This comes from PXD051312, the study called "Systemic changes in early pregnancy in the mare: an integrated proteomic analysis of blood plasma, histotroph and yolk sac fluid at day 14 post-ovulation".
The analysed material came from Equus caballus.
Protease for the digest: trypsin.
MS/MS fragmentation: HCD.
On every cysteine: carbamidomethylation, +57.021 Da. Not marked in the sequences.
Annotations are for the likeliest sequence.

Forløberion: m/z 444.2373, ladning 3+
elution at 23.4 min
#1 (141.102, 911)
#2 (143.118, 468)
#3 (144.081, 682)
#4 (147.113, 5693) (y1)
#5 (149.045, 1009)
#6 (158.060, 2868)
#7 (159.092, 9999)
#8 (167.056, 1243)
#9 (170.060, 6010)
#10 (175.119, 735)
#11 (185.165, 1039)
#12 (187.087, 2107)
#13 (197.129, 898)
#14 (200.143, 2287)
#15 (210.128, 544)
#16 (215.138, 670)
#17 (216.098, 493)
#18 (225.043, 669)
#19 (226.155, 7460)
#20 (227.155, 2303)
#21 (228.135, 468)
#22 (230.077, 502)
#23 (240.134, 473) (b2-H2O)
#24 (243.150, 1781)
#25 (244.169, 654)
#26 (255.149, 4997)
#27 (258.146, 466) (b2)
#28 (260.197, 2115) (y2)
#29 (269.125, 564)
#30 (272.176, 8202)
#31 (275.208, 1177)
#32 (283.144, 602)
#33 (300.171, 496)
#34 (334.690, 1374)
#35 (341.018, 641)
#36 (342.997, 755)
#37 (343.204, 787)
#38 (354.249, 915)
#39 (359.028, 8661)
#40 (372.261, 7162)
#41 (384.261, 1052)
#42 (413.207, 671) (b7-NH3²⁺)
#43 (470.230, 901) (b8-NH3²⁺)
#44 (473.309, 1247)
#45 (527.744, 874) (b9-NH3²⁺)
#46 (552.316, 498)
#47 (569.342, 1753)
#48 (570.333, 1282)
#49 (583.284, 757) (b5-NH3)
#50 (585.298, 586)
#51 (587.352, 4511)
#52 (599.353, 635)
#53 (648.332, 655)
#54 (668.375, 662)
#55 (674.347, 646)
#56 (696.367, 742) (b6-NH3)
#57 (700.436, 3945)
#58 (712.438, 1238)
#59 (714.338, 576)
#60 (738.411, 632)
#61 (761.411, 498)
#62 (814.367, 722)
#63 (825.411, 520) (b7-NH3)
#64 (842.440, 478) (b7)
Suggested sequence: KEREGLENDLK (highly likely, 90%)
Mods: none
Elemental formula: C55H95N17O21
Calculated monoisotopic mass: 1329.6888 Da
Precursor error: +0.9 ppm
Share of listed intensity explained: 12%
Backbone bonds with an ion: 4 of 10
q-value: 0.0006
Protein match: Programmed cell death 6-interacting protein (PDCD6IP, A0A3Q2HWB5)
Position in protein: 564-574
Species: Equus caballus
Precursor neutral mass: 1329.690 Da